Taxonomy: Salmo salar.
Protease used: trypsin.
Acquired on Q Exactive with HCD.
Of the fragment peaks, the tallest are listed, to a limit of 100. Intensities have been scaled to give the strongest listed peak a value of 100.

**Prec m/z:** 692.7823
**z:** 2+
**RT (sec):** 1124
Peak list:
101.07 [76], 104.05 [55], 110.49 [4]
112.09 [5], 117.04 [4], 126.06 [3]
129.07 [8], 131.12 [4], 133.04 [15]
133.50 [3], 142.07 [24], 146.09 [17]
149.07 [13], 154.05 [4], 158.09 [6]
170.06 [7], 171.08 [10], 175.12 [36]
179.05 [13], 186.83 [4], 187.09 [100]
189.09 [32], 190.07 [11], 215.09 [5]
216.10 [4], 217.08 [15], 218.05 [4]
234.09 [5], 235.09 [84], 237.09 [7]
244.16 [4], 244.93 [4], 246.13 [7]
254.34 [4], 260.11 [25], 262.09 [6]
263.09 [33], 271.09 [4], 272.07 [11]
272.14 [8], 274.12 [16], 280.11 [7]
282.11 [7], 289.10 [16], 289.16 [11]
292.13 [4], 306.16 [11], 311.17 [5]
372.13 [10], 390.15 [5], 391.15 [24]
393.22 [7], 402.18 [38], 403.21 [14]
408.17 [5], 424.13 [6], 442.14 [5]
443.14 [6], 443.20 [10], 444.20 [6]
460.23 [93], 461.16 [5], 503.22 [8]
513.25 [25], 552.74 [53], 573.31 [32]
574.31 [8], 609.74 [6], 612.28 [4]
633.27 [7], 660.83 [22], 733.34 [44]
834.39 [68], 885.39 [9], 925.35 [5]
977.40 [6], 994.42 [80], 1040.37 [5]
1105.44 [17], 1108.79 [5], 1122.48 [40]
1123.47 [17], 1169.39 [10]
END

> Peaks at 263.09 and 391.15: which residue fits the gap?
Gap 128.06: glutamine (Q), residue mass 128.06.

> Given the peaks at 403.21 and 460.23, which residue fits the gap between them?
That is a gap of 57.02, so it matches glycine (G) (residue mass 57.02).

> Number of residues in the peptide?
11 residues.

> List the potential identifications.
MMQC(cam)TC(cam)LGNNR (99%)

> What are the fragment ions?
imm(Q) at 101.07; imm(M) at 104.05; imm(R-NH3) at 112.09; imm(C(cam)) at 133.04; y(1)-NH3 at 158.09; y(1) at 175.12; C(cam)T-CO internal at 234.09; a(2) at 235.09; C(cam)L-CO internal at 246.13; MQ internal at 260.11; C(cam)T internal at 262.09; b(2) at 263.09; y(2)-NH3 at 272.14; C(cam)L internal at 274.12; QC(cam) internal at 289.10; y(2) at 289.16; QC(cam)T-H2O internal at 372.13; QC(cam)T internal at 390.15; b(3) at 391.15; y(3) at 403.21; y(4)-NH3 at 443.20; y(4) at 460.23; y(9)-H2O++ at 552.74; y(5) at 573.31; y(6) at 733.34; y(7) at 834.39; b(7) at 925.35; y(8)-NH3 at 977.40; y(8) at 994.42; y(9) at 1122.48

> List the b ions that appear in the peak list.
b2, b3 and b7.